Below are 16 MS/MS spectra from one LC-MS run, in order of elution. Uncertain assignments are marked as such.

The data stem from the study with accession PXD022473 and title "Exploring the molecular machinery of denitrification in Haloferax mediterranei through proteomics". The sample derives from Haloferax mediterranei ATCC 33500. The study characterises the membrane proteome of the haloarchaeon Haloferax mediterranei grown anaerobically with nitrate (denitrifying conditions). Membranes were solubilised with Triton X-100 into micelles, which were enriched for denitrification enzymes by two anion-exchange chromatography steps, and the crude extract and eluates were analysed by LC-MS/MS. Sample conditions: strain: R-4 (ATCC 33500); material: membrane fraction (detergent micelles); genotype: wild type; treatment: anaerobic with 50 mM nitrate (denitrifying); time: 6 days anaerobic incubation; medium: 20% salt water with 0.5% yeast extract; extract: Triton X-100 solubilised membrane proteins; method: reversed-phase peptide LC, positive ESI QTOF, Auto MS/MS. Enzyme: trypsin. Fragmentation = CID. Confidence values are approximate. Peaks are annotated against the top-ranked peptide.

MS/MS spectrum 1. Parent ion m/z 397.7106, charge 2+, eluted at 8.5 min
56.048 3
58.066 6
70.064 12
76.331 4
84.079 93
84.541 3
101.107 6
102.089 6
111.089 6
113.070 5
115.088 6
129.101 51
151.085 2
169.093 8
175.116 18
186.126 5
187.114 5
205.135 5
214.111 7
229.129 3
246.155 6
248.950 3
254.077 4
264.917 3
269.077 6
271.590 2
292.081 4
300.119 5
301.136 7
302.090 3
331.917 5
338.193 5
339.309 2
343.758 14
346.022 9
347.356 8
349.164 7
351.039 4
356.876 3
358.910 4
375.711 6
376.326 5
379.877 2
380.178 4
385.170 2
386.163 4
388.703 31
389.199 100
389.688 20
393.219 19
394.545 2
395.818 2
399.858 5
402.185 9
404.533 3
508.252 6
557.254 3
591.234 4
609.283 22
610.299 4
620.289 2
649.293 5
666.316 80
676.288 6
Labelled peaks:
- y1, 175.116
- y2, 246.155
- y3, 393.219
- y4, 508.252
- y6, 666.316
- b2, 186.126
- y2-NH3, 229.129
- y6-NH3, 649.293
- b4-NH3, 385.170
- a1, 101.107
- prec-H2O²⁺, 388.703
- prec-NH3²⁺, 389.199
- imm. K-NH3, 84.079
Best candidate: KGTDFAR
Assignment confidence: 0.99
Next best: -

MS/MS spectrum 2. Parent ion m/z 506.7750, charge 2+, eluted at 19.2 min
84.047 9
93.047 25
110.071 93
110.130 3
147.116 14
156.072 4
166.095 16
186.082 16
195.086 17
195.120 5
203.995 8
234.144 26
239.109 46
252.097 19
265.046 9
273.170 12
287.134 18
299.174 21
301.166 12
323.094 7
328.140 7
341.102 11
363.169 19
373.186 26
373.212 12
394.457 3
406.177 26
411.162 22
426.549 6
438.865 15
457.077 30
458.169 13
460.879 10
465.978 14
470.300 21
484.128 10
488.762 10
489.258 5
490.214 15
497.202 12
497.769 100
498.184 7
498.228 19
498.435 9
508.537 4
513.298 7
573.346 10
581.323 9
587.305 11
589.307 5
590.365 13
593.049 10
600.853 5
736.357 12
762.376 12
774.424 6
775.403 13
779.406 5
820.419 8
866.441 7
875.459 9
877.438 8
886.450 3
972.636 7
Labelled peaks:
- y1, 147.116
- y2, 234.144
- y7, 774.424
- b2, 239.109
- b7, 779.406
- b8, 866.441
- b4-H2O, 406.177
- b7-NH3, 762.376
- prec-H2O²⁺, 497.769
- int. TAN, 287.134
- imm. H, 110.071
Best candidate: HTANLIESK
Assignment confidence: 0.70
Next best: -

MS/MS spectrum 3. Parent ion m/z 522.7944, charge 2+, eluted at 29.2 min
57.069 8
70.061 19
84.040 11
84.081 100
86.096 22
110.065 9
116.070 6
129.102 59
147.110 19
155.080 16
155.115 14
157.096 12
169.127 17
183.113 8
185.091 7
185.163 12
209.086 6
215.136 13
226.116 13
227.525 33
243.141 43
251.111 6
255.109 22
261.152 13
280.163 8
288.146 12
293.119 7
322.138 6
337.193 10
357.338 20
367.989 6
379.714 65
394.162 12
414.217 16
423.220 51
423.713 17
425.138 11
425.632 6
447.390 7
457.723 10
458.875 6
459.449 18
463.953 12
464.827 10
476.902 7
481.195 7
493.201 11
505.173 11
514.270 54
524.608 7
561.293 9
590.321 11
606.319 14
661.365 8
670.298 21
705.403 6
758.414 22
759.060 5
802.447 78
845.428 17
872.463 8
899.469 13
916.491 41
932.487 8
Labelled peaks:
- y1, 147.110
- y6, 606.319
- y7, 705.403
- y8, 802.447
- y9, 916.491
- b2, 243.141
- y1-H2O, 129.102
- y9-NH3, 899.469
- b2-NH3, 226.116
- imm. K-NH3, 84.081
Best candidate: KNPVGTGPFK
Assignment confidence: 0.99
Next best: -

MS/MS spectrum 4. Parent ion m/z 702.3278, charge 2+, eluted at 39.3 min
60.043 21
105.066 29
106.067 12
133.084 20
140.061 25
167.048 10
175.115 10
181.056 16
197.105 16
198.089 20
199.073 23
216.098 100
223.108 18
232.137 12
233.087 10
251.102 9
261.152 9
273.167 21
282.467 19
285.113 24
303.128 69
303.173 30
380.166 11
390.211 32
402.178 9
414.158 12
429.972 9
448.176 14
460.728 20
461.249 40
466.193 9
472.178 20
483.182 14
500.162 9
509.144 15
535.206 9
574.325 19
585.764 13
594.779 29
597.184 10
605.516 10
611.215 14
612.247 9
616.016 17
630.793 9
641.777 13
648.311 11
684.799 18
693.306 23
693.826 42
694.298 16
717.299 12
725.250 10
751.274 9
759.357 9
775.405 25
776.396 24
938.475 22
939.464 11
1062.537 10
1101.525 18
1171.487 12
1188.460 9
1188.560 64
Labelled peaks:
- y2, 232.137
- y3, 303.173
- y4, 390.211
- y5, 461.249
- y6, 574.325
- y8, 775.405
- y9, 938.475
- y10, 1101.525
- y11, 1188.560
- y11²⁺, 594.779
- b2, 216.098
- b3, 303.128
- b4, 466.193
- y9-H2O²⁺, 460.728
- b2-H2O, 198.089
- b2-NH3, 199.073
- b4-H2O, 448.176
- a1, 60.043
- prec-NH3²⁺, 693.826
- int. SY-CO, 223.108
- int. SY, 251.102
Best candidate: SQSYYNSIASAGR
Assignment confidence: 0.99
Next best: -

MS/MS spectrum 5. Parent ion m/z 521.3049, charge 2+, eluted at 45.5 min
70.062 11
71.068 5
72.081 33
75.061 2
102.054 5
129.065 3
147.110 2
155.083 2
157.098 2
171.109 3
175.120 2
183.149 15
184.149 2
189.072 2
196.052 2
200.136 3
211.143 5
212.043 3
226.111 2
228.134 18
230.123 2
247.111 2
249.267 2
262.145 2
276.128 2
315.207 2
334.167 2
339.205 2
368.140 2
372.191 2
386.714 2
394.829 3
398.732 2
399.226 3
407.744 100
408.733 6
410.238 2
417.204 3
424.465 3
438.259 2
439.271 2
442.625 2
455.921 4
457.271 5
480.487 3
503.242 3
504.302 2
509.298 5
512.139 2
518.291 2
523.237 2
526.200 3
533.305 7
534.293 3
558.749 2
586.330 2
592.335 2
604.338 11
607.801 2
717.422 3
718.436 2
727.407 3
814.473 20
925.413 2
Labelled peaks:
- y1, 175.120
- y5, 533.305
- y6, 604.338
- y7, 717.422
- y8, 814.473
- y8²⁺, 407.744
- y9²⁺, 457.271
- b2, 129.065
- b3, 228.134
- y6-H2O, 586.330
- y8-H2O²⁺, 398.732
- y8-NH3²⁺, 399.226
- b7-H2O, 592.335
- a3, 200.136
- int. GV, 157.098
- int. PL-CO, 183.149
- int. PL, 211.143
- imm. P, 70.062
- imm. V, 72.081
Best candidate: AGVPLATAVSR
Assignment confidence: 0.99
Next best: -

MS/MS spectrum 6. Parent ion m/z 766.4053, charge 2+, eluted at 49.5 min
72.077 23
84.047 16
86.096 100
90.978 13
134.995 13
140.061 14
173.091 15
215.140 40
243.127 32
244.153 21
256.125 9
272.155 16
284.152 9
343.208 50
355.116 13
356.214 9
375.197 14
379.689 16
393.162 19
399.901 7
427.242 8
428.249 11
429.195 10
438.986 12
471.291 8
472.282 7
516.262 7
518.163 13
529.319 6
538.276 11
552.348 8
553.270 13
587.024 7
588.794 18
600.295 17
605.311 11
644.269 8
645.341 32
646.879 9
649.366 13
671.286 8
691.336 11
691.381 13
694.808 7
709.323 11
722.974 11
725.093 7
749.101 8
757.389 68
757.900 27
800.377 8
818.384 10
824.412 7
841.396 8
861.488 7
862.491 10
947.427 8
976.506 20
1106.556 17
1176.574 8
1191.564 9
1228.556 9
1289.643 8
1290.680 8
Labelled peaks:
- y3, 343.208
- y4, 471.291
- y6, 691.381
- y8, 861.488
- y9, 976.506
- y10²⁺, 553.270
- y11, 1176.574
- y11²⁺, 588.794
- y12²⁺, 645.341
- b2, 243.127
- b3, 356.214
- b5-H2O, 538.276
- a2, 215.140
- prec-H2O²⁺, 757.389
- prec-NH3²⁺, 757.900
- int. LAED, 429.195
- imm. L/I, 86.096
Best candidate: EILAEDGIGYKPAR
Assignment confidence: 0.90
Next best: -

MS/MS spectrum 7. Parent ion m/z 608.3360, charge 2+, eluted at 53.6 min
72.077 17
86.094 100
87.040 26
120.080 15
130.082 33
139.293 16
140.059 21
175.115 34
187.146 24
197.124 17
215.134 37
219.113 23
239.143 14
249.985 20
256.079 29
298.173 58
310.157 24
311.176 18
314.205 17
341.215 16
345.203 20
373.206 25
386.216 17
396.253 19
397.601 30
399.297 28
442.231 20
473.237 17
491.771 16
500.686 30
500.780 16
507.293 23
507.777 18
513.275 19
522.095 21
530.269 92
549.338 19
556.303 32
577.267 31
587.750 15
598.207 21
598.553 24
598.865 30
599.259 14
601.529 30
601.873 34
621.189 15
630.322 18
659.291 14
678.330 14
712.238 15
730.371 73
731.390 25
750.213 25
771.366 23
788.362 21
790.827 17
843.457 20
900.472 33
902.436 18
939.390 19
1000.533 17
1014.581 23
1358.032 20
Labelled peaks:
- y3, 386.216
- y5, 530.269
- y7, 730.371
- y8, 843.457
- y10²⁺, 507.293
- b4, 373.206
- y9-NH3²⁺, 442.231
- b3-H2O, 298.173
- int. LSI, 314.205
- imm. L/I, 86.094
Best candidate: TTLGLSIGSNPR
Assignment confidence: 0.90
Next best: -

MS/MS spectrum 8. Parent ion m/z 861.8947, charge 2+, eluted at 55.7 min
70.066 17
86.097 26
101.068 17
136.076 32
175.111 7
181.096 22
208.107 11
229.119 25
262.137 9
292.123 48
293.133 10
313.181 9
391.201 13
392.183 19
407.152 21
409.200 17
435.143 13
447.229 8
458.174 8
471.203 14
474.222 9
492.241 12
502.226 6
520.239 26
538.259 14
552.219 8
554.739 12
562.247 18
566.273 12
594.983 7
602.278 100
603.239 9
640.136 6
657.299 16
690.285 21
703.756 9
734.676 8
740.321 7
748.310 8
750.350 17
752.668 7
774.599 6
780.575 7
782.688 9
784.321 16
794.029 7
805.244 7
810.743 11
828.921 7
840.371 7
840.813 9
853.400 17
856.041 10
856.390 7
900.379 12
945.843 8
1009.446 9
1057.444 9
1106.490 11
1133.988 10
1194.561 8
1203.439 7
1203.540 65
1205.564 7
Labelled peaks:
- y2, 262.137
- y8, 750.350
- y11, 1009.446
- y12, 1106.490
- y13, 1203.540
- y13²⁺, 602.278
- b2, 229.119
- b3, 392.183
- b4, 520.239
- y14-H2O²⁺, 657.299
- b4-H2O, 502.226
- imm. P, 70.066
- imm. L/I, 86.097
- imm. Y, 136.076
Best candidate: IDYQPPGAMGAASAMDK
Assignment confidence: 0.90
Next best: -

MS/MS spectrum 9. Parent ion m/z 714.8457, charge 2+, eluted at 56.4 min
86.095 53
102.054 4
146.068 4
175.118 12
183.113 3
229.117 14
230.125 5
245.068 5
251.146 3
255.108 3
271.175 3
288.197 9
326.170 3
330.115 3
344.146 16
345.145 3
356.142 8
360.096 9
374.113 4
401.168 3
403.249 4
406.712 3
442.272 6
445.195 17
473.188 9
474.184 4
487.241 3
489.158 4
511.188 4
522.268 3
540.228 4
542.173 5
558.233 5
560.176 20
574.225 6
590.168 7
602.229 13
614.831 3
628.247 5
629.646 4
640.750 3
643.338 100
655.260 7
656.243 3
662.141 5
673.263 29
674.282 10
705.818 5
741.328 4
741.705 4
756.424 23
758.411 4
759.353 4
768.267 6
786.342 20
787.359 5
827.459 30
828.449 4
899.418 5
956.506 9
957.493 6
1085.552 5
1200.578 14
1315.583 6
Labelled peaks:
- y1, 175.118
- y5, 643.338
- y6, 756.424
- y7, 827.459
- y8, 956.506
- y9, 1085.552
- y10, 1200.578
- y11, 1315.583
- b2, 229.117
- b3, 344.146
- b4, 473.188
- b5, 602.229
- b6, 673.263
- b7, 786.342
- y2-NH3, 271.175
- b6-H2O, 655.260
- a4, 445.195
- int. PEE, 356.142
- imm. L/I, 86.095
- imm. E, 102.054
Best candidate: IDDEEALPEELR
Assignment confidence: 0.99
Next best: -

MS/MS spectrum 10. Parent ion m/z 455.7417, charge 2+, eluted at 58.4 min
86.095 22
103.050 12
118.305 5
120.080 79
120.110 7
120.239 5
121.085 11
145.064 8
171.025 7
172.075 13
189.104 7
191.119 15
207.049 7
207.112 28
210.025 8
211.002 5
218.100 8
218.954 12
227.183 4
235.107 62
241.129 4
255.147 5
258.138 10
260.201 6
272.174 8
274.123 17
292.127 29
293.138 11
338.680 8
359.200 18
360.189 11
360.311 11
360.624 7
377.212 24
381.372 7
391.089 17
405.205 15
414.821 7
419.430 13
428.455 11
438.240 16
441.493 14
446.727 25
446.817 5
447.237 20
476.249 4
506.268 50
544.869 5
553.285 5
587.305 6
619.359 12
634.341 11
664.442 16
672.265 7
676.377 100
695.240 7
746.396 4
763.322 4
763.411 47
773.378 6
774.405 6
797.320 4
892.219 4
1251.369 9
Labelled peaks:
- y2, 272.174
- y3, 359.200
- y4, 506.268
- y5, 619.359
- y6, 676.377
- y7, 763.411
- b2, 235.107
- b3, 292.127
- b4, 405.205
- y2-NH3, 255.147
- y7-NH3, 746.396
- b3-H2O, 274.123
- a2, 207.112
- prec-H2O²⁺, 446.727
- prec-NH3²⁺, 447.237
- imm. L/I, 86.095
- imm. F, 120.080
Best candidate: FSGLFSPR
Assignment confidence: 0.99
Next best: -

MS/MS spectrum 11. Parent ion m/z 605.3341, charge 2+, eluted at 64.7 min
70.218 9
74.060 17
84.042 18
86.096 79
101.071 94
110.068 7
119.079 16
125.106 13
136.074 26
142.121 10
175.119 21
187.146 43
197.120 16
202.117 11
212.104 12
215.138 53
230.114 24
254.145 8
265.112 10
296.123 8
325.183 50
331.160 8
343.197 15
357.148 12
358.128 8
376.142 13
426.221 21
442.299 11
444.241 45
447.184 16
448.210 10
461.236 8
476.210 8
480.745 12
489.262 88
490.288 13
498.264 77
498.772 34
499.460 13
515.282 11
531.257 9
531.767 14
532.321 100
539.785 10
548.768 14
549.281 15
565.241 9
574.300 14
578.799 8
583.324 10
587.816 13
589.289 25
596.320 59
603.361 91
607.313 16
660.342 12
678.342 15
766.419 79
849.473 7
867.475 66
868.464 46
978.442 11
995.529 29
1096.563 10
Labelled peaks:
- y1, 175.119
- y4, 532.321
- y5, 603.361
- y6, 766.419
- y7, 867.475
- y8, 995.529
- y8²⁺, 498.264
- y9, 1096.563
- b2, 215.138
- b3, 343.197
- b4, 444.241
- b5, 607.313
- b6, 678.342
- y7-H2O, 849.473
- y8-H2O²⁺, 489.262
- y9-H2O²⁺, 539.785
- b3-H2O, 325.183
- b5-H2O, 589.289
- b6-H2O, 660.342
- a2, 187.146
- prec-H2O²⁺, 596.320
- int. TQ-CO, 202.117
- int. TQ, 230.114
- int. TQT, 331.160
- imm. T, 74.060
- imm. Q-NH3, 84.042
- imm. L/I, 86.096
- imm. Q, 101.071
- imm. Y, 136.074
Best candidate: LTQTYAPFLR
Assignment confidence: 0.99
Next best: -

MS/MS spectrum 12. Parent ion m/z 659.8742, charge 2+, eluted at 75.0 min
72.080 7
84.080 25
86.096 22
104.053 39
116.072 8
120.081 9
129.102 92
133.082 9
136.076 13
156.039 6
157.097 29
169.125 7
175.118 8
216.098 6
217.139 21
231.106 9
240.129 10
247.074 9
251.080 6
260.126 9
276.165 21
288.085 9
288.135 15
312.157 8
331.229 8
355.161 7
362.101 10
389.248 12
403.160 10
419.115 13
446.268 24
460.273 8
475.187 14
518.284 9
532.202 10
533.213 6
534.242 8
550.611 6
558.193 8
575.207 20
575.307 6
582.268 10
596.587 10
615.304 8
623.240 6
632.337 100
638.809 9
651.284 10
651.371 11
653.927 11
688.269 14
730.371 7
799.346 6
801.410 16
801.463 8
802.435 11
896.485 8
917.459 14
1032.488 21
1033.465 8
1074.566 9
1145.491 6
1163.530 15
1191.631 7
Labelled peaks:
- y7, 801.463
- b6, 730.371
- y1-H2O, 129.102
- prec-NH3²⁺, 651.371
- imm. V, 72.080
- imm. K-NH3, 84.080
- imm. L/I, 86.096
- imm. M, 104.053
- imm. F, 120.081
Best candidate: KEFLPDVMIVK
Assignment confidence: 0.60
Next best: -

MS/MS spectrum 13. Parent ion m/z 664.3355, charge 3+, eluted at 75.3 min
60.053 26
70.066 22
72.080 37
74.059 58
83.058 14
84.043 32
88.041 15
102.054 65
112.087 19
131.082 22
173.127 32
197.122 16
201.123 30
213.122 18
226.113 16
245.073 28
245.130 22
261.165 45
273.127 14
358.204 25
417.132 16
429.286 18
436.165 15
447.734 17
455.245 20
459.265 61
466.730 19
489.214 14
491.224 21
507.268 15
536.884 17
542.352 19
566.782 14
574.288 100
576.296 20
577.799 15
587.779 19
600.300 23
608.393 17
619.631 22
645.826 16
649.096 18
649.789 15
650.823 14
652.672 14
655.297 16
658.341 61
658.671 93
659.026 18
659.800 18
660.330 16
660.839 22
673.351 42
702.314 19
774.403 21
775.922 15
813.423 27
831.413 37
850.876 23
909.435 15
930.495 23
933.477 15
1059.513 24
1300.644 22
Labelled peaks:
- y4, 459.265
- y5, 574.288
- y6, 673.351
- y7, 774.403
- y8, 831.413
- y9²⁺, 466.730
- b9, 930.495
- b10, 1059.513
- y8-H2O, 813.423
- y14-H2O²⁺, 702.314
- b13-H2O, 1300.644
- prec-H2O³⁺, 658.341
- prec-NH3³⁺, 658.671
- imm. P, 70.066
- imm. V, 72.080
- imm. T, 74.059
- imm. E-H2O, 84.043
- imm. E, 102.054
- imm. R-NH3, 112.087
Best candidate: VPFLLSGTDETGTVDGQVR
Assignment confidence: 0.90
Next best: -

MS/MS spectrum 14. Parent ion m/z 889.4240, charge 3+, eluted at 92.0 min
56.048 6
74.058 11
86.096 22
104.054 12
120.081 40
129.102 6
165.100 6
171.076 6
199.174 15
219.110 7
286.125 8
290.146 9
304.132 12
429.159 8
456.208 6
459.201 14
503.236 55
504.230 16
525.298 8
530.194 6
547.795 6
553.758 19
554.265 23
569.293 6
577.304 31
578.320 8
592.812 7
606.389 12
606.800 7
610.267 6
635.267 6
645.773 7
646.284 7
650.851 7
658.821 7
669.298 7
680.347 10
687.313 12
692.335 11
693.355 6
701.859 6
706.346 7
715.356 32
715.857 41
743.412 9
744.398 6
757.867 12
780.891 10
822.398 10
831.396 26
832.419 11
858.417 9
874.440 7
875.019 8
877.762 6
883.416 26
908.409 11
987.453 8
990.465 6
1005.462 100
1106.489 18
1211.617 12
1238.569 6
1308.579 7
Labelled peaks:
- y5, 577.304
- y6, 692.335
- y8, 908.409
- y9, 1005.462
- y9²⁺, 503.236
- y10, 1106.489
- y10²⁺, 553.758
- y12, 1308.579
- y18²⁺, 990.465
- b4, 459.201
- b6, 687.313
- b11, 1211.617
- b13²⁺, 715.356
- b14²⁺, 780.891
- b15²⁺, 831.396
- y9-H2O, 987.453
- y11-H2O²⁺, 610.267
- y12-NH3²⁺, 646.284
- b6-H2O, 669.298
- b13-H2O²⁺, 706.346
- b15-H2O²⁺, 822.398
- prec-H2O³⁺, 883.416
- int. AF, 219.110
- int. AMT, 304.132
- int. PSED, 429.159
- int. DPDK, 456.208
- int. PDKLA, 525.298
- imm. T, 74.058
- imm. L/I, 86.096
- imm. M, 104.054
- imm. F, 120.081
- y10²⁺+i, 554.265
- b13²⁺+i, 715.857
Best candidate: ESELLDPDKLAFAMTPSEDPAAYR
Assignment confidence: 0.90
Next best: -

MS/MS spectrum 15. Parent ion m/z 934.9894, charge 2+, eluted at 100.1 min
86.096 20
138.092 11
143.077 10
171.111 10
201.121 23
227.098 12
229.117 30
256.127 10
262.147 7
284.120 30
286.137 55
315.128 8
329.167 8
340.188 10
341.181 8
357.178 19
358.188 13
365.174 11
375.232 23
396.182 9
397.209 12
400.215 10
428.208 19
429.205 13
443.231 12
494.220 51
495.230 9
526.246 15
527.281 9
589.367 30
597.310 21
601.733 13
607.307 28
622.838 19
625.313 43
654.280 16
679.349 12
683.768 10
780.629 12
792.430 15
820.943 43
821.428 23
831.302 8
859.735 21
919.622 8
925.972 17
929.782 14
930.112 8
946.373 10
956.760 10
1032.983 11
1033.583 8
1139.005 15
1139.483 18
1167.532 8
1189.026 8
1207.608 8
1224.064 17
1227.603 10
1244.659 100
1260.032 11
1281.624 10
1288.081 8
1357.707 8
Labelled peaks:
- y2, 262.147
- y3, 375.232
- y5, 589.367
- y11, 1244.659
- y11²⁺, 622.838
- y14²⁺, 792.430
- y15²⁺, 820.943
- b2, 229.117
- b3, 286.137
- b6, 625.313
- b11, 1167.532
- b5-H2O, 494.220
- b6-H2O, 607.307
- a2, 201.121
- prec-H2O²⁺, 925.972
- int. PEL, 340.188
- int. GPEL, 397.209
- imm. L/I, 86.096
Best candidate: EVGPELPDGC[+57.0215]LITLISR
Assignment confidence: 0.90
Next best: -

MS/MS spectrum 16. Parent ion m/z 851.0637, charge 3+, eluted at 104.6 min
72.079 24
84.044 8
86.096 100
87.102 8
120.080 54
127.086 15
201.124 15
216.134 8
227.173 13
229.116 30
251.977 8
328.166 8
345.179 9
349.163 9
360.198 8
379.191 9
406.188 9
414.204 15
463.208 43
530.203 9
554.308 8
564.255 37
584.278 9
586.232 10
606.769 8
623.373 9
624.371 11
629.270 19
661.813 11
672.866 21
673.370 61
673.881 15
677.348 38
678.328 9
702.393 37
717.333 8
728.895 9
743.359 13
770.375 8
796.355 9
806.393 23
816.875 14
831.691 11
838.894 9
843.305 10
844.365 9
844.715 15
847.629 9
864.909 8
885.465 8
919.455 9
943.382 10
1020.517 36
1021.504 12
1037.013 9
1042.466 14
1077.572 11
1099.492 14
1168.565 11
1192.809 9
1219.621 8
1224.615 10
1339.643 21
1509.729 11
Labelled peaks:
- y3, 349.163
- y4, 406.188
- y5, 463.208
- y6, 564.255
- y7, 677.348
- y8, 806.393
- y9, 919.455
- y10, 1020.517
- y12, 1224.615
- y13, 1339.643
- y15, 1509.729
- b2, 229.116
- b5, 530.203
- b6, 629.270
- b10, 943.382
- b11, 1042.466
- b12, 1099.492
- y13-NH3²⁺, 661.813
- a2, 201.124
- imm. V, 72.079
- imm. E-H2O, 84.044
- imm. L/I, 86.096
- imm. F, 120.080
Best candidate: DLGDEVDGAAVGIDGFTLELTGGSDK
Assignment confidence: 0.90
Next best: -